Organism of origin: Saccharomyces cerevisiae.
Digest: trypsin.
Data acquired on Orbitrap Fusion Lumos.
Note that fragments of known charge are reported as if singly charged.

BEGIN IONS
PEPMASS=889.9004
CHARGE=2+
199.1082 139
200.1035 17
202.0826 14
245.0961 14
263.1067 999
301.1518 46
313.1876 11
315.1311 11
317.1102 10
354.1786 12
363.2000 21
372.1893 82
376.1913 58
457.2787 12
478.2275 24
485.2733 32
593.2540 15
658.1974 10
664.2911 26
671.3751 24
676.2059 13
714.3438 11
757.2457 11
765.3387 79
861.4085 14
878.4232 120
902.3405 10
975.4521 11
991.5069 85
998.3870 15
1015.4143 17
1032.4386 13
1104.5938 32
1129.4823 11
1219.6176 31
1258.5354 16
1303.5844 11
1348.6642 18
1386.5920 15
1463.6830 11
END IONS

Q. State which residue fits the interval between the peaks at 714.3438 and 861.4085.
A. Spacing 147.0647 -> phenylalanine (F), residue mass 147.0684.

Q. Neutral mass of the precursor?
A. Computed: 1777.786 Da. Method: (m/z − 1.00728) × 2.

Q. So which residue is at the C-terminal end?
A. Methionine, i.e. M.

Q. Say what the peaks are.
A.
199.1082: y2-CH4SO
200.1035: internal AQ
245.0961: y2-H2O
263.1067: y2
301.1518: b3
313.1876: internal QAI
315.1311: internal GEQ
354.1786: b4-H2O
372.1893: b4
376.1913: y3
457.2787: a5
485.2733: b5
714.3438: b7
861.4085: b8
975.4521: b9
1258.5354: b12-NH3
1386.5920: b13-NH3

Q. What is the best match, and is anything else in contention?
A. TAQAINDFNNGEQLPM[+15.9949] (98%)

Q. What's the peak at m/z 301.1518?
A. The ion at m/z 301.1518 is b3, corresponding to the first 3 residues (TAQ), charge 1+.

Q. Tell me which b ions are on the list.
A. b3, b4, b5, b7, b8 and b9.

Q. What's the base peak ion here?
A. m/z 263.1067: y2, the last 2 residues (PM), charge 1+.

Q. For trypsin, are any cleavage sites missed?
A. None present.